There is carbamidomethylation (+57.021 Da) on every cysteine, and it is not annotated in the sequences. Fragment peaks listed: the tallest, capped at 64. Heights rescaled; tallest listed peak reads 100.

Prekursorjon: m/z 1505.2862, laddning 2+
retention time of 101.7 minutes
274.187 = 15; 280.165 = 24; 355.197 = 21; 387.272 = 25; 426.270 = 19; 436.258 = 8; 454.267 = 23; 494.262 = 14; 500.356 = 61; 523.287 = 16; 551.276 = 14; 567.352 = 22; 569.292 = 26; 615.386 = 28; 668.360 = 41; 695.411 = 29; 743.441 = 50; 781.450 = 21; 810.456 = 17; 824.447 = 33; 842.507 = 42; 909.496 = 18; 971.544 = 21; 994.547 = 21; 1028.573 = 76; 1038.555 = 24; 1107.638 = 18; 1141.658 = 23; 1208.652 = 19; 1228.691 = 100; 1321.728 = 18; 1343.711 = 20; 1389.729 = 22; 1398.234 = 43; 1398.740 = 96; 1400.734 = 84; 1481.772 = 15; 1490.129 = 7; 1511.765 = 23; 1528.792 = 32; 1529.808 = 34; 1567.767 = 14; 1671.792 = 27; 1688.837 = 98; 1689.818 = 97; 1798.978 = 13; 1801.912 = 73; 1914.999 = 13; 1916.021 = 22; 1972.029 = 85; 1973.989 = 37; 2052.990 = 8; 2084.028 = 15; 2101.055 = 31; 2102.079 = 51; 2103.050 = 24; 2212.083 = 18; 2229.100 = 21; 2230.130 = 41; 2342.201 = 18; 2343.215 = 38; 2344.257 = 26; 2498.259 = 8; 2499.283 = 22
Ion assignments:
y2 274.187
internal PSLG 355.197
y3 387.272
internal PSLGV 454.267
b5-H2O 494.262
y4 500.356
b6-H2O 551.276
internal PSLGVL 567.352
b6 569.292
y5 615.386
b7 668.360
y6 743.441
b8 781.450
y7 842.507
b9 909.496
y8 971.544
y9 1028.573
b10 1038.555
y10 1141.658
b12 1208.652
y11 1228.691
b13 1321.728
y12 1343.711
y26-NH3++ 1389.729
y26++ 1398.234
y26++ M+1 1398.740
y13 1400.734
b14 1481.772
y14-NH3 1511.765
y14 1528.792
y14 M+1 1529.808
y15-NH3 1671.792
y15 1688.837
y16 1801.912
y17 1914.999
y18 1972.029
y19-NH3 2084.028
y19 2101.055
y20-NH3 2212.083
y20 2229.100
y21 2342.201
y21 M+1 2343.215
y23 2498.259
y23 M+1 2499.283
Candidates, best first:
* DVPSLGVLQEGLLCQGDSLGEVQDLLVR | 0.99
Elemental formula: C129H217N35O45S
Share of listed intensity explained: 75%
Protein: Bromodomain adjacent to zinc finger domain protein 2A (BAZ2A, Q9UIF9)
Residues: 875-902
Species: Homo sapiens
Measured neutral mass: 3008.558 Da

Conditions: The analysed material came from Homo sapiens. Sample details: strain: U2OS; treatment: untreated; time: 0 h; extract: His10-SUMO-2 conjugate purification (denaturing). The protease used was trypsin. Peptides were fragmented with HCD.